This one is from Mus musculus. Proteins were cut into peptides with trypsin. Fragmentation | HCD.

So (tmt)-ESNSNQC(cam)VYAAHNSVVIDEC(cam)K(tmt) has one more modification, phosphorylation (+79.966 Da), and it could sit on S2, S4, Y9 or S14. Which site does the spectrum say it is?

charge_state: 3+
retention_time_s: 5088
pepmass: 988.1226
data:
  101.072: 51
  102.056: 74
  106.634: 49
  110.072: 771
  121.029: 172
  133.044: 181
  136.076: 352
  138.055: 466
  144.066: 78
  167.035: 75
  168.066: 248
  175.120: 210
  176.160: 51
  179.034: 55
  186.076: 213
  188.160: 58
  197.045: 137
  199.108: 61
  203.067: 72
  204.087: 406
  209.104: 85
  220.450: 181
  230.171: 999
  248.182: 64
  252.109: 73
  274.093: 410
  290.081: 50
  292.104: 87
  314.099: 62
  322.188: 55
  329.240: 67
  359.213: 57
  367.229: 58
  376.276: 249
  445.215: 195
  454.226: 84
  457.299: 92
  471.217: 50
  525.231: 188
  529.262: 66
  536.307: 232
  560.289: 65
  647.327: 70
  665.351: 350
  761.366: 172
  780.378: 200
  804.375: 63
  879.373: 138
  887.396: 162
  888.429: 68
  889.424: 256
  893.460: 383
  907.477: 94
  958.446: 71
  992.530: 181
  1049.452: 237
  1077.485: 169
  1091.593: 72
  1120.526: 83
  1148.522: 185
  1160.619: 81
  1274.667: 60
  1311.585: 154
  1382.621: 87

The modification is placed on S14, which gives (tmt)-ESNSNQC(cam)VYAAHNS(ph)VVIDEC(cam)K(tmt). The site that agrees with b9 at 1311.585 and b10 at 1382.621 is S14 and not Y9. b6 at 889.424, b7 at 1049.452 and b8 at 1148.522 will fit S14 but will not fit S4. b6 at 889.424, b7 at 1049.452 and b8 at 1148.522 can be explained by S14 but not by S2.

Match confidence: 99%
Assigned peaks:
| m/z | ion |
|---|---|
| 101.072 | imm Q |
| 102.056 | imm E |
| 110.072 | imm H |
| 133.044 | imm C(cam) |
| 136.076 | imm Y |
| 209.104 | int AH |
| 230.171 | cleaved tag |
| 252.109 | int HN |
| 290.081 | int EC(cam) |
| 359.213 | b1 |
| 376.276 | y1 |
| 536.307 | y2 |
| 560.289 | b3 |
| 647.327 | b4 |
| 665.351 | y3 |
| 761.366 | b5 |
| 780.378 | y4 |
| 887.396 | b14-98^2 |
| 889.424 | b6 |
| 893.460 | y5 |
| 992.530 | y6 |
| 1049.452 | b7 |
| 1091.593 | y7 |
| 1120.526 | a8 |
| 1148.522 | b8 |
| 1160.619 | y8-98 |
| 1274.667 | y9-98 |
| 1311.585 | b9 |
| 1382.621 | b10 |